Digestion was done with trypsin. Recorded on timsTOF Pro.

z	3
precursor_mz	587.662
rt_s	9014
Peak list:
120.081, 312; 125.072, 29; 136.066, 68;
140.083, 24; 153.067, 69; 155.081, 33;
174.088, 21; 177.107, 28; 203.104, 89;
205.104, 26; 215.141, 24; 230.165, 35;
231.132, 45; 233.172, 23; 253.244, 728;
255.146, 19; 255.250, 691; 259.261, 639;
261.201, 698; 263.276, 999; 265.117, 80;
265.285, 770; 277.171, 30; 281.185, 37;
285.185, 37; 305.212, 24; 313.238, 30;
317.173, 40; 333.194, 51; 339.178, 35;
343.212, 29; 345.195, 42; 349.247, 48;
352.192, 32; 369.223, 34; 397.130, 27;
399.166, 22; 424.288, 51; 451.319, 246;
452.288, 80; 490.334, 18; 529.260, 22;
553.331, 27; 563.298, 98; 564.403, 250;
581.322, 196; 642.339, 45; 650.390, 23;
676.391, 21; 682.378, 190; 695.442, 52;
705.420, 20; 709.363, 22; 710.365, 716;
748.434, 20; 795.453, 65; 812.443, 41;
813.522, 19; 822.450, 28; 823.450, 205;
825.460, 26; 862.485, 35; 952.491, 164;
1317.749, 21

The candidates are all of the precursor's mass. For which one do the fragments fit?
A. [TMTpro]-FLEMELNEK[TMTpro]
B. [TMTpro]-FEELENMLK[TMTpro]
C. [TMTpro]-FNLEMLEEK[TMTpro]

B

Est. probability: 0.99
Fragment ions: immonium F = 120.081, tag ion = 305.212, a1 = 424.288, y1 = 451.319, a2 = 553.331, y2 = 564.403, b2 = 581.322, y3 = 695.442, b3 = 710.365, a4 = 795.453, b4 = 823.450, b5 = 952.491